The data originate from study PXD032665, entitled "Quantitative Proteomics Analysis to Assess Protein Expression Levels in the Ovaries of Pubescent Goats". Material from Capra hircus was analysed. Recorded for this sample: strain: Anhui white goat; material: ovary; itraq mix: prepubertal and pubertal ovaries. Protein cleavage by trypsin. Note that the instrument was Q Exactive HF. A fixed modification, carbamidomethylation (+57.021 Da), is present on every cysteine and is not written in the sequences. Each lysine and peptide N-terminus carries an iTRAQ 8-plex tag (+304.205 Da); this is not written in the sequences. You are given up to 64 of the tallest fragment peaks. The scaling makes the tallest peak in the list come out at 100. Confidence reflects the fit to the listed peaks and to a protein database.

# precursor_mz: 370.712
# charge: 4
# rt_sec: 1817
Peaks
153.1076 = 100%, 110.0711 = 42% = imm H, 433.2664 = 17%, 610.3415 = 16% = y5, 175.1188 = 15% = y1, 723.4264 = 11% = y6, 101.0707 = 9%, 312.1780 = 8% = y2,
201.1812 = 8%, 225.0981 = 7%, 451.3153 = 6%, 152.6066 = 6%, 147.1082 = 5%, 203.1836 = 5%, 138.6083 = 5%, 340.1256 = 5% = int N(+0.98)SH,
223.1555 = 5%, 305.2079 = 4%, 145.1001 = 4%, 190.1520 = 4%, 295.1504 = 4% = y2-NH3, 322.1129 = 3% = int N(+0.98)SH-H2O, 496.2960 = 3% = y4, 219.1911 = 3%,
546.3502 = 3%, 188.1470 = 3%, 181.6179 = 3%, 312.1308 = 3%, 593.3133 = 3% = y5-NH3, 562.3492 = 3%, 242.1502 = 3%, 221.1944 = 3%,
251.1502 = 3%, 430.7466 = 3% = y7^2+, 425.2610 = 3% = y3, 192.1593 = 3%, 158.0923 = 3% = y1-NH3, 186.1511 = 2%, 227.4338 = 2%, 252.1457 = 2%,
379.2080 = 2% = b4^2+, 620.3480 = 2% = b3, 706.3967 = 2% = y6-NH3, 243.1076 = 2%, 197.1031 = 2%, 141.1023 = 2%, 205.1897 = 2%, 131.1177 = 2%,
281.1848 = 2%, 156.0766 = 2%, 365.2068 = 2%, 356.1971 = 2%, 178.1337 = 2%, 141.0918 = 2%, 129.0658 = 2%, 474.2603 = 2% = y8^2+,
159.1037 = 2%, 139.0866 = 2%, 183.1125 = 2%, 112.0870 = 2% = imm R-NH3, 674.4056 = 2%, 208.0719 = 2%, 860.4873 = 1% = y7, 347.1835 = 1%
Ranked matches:
1. LN(+0.98)SHINALHR [0.95]
Mods: deamidation on N2
Cleavages seen: 8 of 9
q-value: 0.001
Organism: Capra hircus
Precursor neutral mass: 1478.819 Da
Stretches of unproven order: L1-N2